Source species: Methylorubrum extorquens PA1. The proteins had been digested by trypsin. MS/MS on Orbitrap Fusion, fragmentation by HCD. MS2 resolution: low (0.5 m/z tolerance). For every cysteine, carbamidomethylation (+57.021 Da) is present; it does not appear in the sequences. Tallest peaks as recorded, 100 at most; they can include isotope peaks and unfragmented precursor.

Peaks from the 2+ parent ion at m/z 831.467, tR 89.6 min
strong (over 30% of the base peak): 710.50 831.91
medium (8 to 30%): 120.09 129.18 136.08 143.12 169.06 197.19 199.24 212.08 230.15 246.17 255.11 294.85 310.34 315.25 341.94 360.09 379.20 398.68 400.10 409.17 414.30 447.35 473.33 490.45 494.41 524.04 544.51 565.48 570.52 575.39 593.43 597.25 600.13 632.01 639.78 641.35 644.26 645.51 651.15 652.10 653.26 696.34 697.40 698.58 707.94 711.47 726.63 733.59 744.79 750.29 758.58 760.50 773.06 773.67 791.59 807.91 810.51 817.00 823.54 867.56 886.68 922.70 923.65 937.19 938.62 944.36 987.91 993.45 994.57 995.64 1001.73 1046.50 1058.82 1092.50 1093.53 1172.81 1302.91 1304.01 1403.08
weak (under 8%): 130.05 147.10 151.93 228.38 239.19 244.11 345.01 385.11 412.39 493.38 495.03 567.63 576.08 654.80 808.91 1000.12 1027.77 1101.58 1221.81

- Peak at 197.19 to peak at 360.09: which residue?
  Gap: 162.90 | Match: tyrosine (Y) | Residue mass: 163.06

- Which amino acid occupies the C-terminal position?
  Lysine [K].

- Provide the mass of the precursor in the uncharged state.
  The m/z less the proton mass (1.00728), all multiplied by 2, is 1660.919 Da.

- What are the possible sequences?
  VPYPIVALVGYTNAGK (high, 98%)

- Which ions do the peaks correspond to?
  y(1)-18 (129.18); imm. Y (136.08); y(1) (147.10); a(2) (169.06); b(2) (197.19); b(3) (360.09); y(5)-17 (473.33); y(5) (490.45); b(5) (570.52); y(13)^2+ (652.10); y(6) (653.26); y(7) (710.50); y(7) M+1 (711.47); y(14)^2+ (733.59); y(9) (922.70); y(10) (993.45); y(10) M+1 (994.57); y(11) (1092.50); b(11) (1172.81); y(13) (1302.91); y(13) M+1 (1304.01)

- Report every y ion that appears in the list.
  y1, y5, y6, y7, y9, y10, y11, y13 and y14.

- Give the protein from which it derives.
  GTPase HflX (hflX, A0A2N9AQC5), residues 226 to 241.

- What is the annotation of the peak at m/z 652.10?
  m/z 652.10, ion y(13)^2+, the last 13 residues (PIVALVGYTNAGK), charge 2+.

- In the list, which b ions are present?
  b2, b3, b5 and b11.